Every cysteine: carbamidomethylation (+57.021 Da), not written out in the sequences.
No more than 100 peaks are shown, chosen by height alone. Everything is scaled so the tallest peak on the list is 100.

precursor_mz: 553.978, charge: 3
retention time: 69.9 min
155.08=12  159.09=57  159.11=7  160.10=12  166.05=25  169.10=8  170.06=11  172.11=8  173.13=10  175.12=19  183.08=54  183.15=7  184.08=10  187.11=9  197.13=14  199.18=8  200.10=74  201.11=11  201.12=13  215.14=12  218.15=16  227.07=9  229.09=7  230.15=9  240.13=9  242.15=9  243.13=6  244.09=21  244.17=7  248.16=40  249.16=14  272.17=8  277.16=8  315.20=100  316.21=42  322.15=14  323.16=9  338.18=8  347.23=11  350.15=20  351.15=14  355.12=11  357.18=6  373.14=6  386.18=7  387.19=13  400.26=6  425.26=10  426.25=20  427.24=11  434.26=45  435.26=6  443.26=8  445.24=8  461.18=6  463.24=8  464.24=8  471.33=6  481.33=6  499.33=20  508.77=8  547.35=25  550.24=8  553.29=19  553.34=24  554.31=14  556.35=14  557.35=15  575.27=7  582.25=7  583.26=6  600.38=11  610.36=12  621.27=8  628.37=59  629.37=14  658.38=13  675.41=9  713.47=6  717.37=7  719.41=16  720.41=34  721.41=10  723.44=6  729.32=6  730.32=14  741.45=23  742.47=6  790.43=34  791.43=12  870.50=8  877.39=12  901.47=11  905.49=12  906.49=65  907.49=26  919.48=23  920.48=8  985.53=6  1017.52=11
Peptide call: KLGTVEIEDQISVTK (0.99)
Modifications: none; Theoretical neutral mass: 1658.9091 Da; Order taken from the database: K1-T4, T14-K15
Peak annotations:
- 248.16: y2+
- 347.23: y3+
- 434.26: y4+
- 547.35: y5+
- 675.41: y6+
- 790.43: y7+
- 919.48: y8+
- 400.26: b4+
- 499.33: b5+
- 628.37: b6+
- 741.45: b7+
- 870.50: b8+
- 230.15: y2-H2O+
- 658.38: y6-NH3+
- 901.47: y8-H2O+
- 610.36: b6-H2O+
- 723.44: b7-H2O+
- 600.38: a6+
- 355.12: int(EDQ-H2O)
- 357.18: int(DQI)
- 373.14: int(EDQ)
- 387.19: int(GTVE)
- 435.26: y4+ iso1
- 629.37: b6+ iso1
- 791.43: y7+ iso1
- 920.48: y8+ iso1
Likely interfering peptide: AQWYLQPAK/2 at m/z 552.80, with b2+ 200.10, y2+ 218.15, y3+ 315.20, b3+ 386.18, y4+ 443.26, y5+ 556.35, y6+ 719.41, y7+ 905.49

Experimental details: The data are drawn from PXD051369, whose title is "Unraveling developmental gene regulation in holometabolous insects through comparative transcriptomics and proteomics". The analysed material came from Bombyx mori. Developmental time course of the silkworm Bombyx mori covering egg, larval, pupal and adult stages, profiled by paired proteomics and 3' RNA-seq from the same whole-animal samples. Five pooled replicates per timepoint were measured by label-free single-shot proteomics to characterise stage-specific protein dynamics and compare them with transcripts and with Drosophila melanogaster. The sample: material: whole animal; time: pupa, day 3 post-pupation; stage: pupa. Protein cleavage by trypsin. For these measurements the instrument was Orbitrap Exploris 480 and fragmentation was done by HCD.